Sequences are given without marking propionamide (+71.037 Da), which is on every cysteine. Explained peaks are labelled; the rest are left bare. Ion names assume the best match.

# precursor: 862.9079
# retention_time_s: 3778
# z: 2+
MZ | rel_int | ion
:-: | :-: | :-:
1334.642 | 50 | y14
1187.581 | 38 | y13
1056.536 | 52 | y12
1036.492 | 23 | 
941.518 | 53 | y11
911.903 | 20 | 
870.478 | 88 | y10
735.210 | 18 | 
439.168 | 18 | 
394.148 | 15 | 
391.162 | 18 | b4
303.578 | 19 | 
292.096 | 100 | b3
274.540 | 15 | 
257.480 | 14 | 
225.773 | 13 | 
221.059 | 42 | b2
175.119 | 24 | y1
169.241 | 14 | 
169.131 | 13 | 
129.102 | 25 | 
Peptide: M(+31.99)GAVFMDAPVSGGVGAAR [tentative]
Precursor neutral mass: 1723.801 Da

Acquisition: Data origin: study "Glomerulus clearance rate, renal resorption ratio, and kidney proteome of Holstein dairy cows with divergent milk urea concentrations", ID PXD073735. Sample from Bos taurus. The sample: strain: German Holstein; material: kidney cortex and medulla; medium: total mixed ration, 15% crude protein. Enzyme: trypsin. Spectra from Q Exactive HF.